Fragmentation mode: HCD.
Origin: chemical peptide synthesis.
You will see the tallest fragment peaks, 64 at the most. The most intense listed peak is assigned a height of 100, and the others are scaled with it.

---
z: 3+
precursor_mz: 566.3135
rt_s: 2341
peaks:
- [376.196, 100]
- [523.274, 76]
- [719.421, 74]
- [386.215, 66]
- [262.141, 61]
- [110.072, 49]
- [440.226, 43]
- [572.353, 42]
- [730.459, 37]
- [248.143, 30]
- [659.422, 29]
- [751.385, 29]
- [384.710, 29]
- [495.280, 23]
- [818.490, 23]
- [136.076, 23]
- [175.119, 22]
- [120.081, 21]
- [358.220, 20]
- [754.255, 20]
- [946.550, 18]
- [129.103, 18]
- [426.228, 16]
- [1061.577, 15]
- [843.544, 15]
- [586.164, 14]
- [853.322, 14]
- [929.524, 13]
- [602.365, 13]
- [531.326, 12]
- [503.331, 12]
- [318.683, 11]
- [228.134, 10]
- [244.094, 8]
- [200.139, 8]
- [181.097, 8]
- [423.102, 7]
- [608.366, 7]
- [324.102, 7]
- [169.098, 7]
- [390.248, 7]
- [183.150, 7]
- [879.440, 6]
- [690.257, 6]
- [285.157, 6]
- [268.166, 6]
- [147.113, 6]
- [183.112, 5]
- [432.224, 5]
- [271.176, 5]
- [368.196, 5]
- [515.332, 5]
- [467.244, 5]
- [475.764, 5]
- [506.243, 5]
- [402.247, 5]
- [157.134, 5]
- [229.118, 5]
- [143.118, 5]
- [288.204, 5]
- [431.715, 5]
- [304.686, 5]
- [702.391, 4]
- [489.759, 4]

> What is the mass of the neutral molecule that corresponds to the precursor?
It comes to 1695.919 Da, via (m/z − 1.00728) × 3.

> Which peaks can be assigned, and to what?
175.119: y1+ +R; 288.204: y2+ +L; 402.247: y3+ +N; 515.332: y4+ +L; 572.353: y5+ +G; 719.421: y6+ +F; 818.490: y7+ +V; 946.550: y8+ +Q; 1061.577: y9+ +D; 386.215: b4+; 523.274: b5+ +H; 262.141: b5++; 318.683: b6++ +L; 751.385: b7+ +D; 376.196: b7++; 879.440: b8+ +Q; 440.226: b8++; 489.759: b9++ +V; 271.176: y2-NH3+; 702.391: y6-NH3+; 929.524: y8-NH3+; 506.243: b5-NH3+; 431.715: b8-NH3++; 358.220: a4+; 495.280: a5+; 200.139: internal QV-CO; 228.134: internal QV; 229.118: internal LD; 244.094: internal DQ; 285.157: internal GLN; 432.224: internal QVFG; 110.072: imm(H); 120.081: imm(F)

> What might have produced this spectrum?
RASAHLDQVFGLNLR 0.99

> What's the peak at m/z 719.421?
At m/z 719.421: y6+, corresponding to the last 6 residues (FGLNLR), charge 1+.